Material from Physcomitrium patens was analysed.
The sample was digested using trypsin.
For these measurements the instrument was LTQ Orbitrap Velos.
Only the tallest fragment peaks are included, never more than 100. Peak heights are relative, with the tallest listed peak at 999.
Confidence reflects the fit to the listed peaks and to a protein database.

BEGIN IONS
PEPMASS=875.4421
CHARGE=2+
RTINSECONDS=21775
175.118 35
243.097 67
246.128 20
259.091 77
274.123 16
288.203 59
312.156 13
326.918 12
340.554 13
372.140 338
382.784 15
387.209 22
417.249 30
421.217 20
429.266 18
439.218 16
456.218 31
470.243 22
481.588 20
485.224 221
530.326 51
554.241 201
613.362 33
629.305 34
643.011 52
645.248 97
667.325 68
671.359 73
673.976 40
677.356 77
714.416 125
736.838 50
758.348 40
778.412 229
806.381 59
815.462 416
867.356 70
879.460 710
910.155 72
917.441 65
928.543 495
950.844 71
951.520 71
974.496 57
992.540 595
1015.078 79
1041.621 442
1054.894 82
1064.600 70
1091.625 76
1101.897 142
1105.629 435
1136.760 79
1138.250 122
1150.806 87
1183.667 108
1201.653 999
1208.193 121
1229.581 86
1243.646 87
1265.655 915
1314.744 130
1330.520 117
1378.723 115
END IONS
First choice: (+42.01)-AEEIC(+57.02)LLTTM(+15.99)LEIR (secure, 99%)
Modified residues: acetylation on the N-terminus, carbamidomethylation on C5 and oxidation on M10
Molecular formula: C74H128N18O26S2
Calculated mass: 1748.8689 Da
Precursor mass error: +0.4 ppm
Matched intensity: 73%
Bond coverage: 12 of 13
Order not shown by the fragments: A1-E2
Matched peaks:
y10-CH4SO: 1201.653
y10: 1265.655
y7: 879.460
y8: 992.540
y8-CH4SO: 928.543
y9-CH4SO: 1041.621
y9: 1105.629
y7-CH4SO: 815.462
b3: 372.140
y6: 778.412
b4: 485.224
y11-CH4SO: 1314.744
y6-CH4SO: 714.416
y11: 1378.723
b5: 645.248
y5: 677.356
internal EE: 259.091
b2: 243.097
y2: 288.203
y4: 530.326
b6: 758.348
y1: 175.118
y5-CH4SO: 613.362
y3: 417.249
internal IC(+57.02)-CO: 246.128
internal IC(+57.02): 274.123